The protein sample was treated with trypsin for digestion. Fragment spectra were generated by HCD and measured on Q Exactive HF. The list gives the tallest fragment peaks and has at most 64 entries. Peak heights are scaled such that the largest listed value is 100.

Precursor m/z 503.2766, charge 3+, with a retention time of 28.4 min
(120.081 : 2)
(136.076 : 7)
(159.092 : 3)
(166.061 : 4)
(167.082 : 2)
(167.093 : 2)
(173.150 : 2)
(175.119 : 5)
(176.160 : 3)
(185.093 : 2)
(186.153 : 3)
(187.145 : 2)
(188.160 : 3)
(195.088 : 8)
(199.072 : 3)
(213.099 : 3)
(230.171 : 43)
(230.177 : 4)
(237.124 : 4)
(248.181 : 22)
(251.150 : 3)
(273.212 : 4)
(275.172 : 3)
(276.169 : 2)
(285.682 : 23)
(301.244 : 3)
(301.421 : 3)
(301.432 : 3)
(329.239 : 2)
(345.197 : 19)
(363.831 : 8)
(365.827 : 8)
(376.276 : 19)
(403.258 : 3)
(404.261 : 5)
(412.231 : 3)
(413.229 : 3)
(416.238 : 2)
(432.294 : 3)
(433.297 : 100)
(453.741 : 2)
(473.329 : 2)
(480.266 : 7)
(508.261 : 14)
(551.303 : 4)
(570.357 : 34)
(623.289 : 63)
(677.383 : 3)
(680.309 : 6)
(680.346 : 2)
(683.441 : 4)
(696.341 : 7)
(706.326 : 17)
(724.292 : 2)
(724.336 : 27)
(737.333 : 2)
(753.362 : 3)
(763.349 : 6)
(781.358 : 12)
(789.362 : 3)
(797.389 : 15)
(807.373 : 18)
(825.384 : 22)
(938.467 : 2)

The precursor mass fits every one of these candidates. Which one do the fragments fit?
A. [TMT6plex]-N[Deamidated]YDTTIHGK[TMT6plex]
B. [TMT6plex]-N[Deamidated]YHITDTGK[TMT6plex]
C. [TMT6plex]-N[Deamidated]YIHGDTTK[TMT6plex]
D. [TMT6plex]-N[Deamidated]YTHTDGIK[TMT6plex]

The peptide is [TMT6plex]-N[Deamidated]YDTTIHGK[TMT6plex] (A). Matched fragment ions of the b and y series: 11 for A, 4 for B, 3 for C and 3 for D.

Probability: 99%
Fragment ions:
Imm-Y: 136.076
int HG-CO: 167.093
int HG: 195.088
whole tag: 230.171
int IH: 251.150
y3++: 285.682
b1: 345.197
y1: 376.276
y2: 433.297
a2: 480.266
b2: 508.261
y3: 570.357
b3: 623.289
y4: 683.441
a4: 696.341
b4-H2O: 706.326
b4: 724.336
a5: 797.389
b5-H2O: 807.373
b5: 825.384
b6: 938.467